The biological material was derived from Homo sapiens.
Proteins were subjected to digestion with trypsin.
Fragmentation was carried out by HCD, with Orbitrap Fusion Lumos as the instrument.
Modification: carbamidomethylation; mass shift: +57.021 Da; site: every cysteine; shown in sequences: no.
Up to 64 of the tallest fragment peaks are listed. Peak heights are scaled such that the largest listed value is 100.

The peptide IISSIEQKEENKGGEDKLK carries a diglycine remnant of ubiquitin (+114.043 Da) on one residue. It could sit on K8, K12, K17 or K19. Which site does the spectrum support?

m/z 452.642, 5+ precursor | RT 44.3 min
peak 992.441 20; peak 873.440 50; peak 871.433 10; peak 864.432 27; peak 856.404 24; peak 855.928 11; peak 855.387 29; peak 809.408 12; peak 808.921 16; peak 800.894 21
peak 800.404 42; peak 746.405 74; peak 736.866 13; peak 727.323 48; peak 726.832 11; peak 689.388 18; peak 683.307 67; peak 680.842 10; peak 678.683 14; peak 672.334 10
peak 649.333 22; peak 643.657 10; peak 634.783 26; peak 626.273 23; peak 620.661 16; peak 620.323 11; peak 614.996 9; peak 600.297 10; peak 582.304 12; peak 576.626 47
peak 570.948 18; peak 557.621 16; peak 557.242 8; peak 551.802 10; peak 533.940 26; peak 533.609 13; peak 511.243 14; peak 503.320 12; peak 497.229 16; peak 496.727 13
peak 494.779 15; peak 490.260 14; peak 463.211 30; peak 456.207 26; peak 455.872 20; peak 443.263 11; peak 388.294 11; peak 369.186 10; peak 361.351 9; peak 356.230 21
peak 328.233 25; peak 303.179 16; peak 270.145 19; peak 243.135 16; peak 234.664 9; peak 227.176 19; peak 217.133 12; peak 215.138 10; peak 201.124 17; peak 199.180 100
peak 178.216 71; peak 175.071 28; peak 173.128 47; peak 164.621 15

The signal assigned to y9(2+) at 551.802 and y11(2+) at 680.842 is compatible with K12 and not with K8. Checked against y3 at 388.294, y4 at 503.320 and y6 at 689.388: K12 fits, no fit for K17. K12 fits y3 at 388.294, y4 at 503.320 and y6 at 689.388; the alternative, K19, fails to. Site assignment: K12 (IISSIEQKEENK(gg)GGEDKLK).

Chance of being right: 98%
Assigned peaks: a2 = 199.180 | b2 = 227.176 | y3 = 388.294 | y8(2+) = 494.779 | y4 = 503.320 | y9(2+) = 551.802 | y15(3+) = 620.323 | y15(3+) M+1 = 620.661 | y16(3+) = 649.333 | y11-NH3(2+) = 672.334 | y11(2+) = 680.842 | y6 = 689.388 | y7 = 746.405 | y13-NH3(2+) = 800.404 | y13(2+) = 808.921 | y14-H2O(2+) = 864.432 | y14(2+) = 873.440